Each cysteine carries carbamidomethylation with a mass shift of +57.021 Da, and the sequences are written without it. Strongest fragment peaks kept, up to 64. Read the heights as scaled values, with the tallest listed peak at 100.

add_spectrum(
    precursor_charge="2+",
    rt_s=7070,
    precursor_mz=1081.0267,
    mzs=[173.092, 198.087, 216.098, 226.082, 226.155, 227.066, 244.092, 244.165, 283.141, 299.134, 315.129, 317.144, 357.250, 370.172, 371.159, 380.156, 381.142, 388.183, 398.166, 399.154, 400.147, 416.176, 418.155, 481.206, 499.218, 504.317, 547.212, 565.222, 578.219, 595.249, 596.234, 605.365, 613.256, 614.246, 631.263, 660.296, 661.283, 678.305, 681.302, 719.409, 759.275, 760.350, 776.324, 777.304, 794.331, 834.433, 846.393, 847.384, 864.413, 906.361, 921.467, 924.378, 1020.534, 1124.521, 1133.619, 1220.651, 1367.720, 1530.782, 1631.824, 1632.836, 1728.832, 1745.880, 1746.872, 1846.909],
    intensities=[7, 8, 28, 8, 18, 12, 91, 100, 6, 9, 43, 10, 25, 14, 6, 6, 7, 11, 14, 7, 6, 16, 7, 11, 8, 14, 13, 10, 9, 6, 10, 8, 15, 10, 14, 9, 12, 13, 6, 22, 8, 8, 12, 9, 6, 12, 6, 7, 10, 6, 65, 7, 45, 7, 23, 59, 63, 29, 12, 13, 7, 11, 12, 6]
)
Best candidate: DQATNTYFSLVSDNTFLPK
Posterior probability: 0.99
Error: +0.6 ppm; Explained intensity: 81%; Bond coverage: 16 of 18; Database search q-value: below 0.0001; Protein match: Glucosyltransferase-SI (gtfC, P13470); Position in protein: 1064-1082; Protein's organism: Streptococcus mutans; Residues the ladder does not order: D1-Q2, P18-K19
Interpreted peaks: y2 (244.165) | b2 (244.092) | y8 (921.467) | y12 (1367.720) | y11 (1220.651) | y9 (1020.534) | b3 (315.129) | y13 (1530.782) | a2 (216.098) | y3 (357.250) | y10 (1133.619) | y6 (719.409) | y2-H2O (226.155) | b4 (416.176) | b6-H2O (613.256) | b6 (631.263) | y4 (504.317) | b4-H2O (398.166) | y14 M+1 (1632.836) | y15 M+1 (1746.872) | b2-NH3 (227.066) | y14 (1631.824) | b7-H2O (776.324) | y7 (834.433) | a4 (388.183) | y15 (1745.880) | int TNT (317.144) | b6-NH3 (614.246) | int TNT-H2O (299.134) | b7-NH3 (777.304) | b2-H2O (226.082) | y5 (605.365) | int TYFS (499.218) | int SDNT (418.155) | int AT (173.092) | b4-NH3 (399.154) | b8-NH3 (924.378) | y15-NH3 (1728.832) | y16 (1846.909) | b7 (794.331)

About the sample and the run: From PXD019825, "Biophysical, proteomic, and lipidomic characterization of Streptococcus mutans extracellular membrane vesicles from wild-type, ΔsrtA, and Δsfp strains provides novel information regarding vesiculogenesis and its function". The origin of the sample is Streptococcus mutans serotype C. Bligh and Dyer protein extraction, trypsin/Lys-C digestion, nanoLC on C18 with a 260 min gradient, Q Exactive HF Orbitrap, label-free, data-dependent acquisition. Conditions of this sample: material: cytoplasmic membrane; medium: Terleckyj defined medium; genotype: sfp deletion. Proteins were subjected to digestion with trypsin. Run on Q Exactive HF.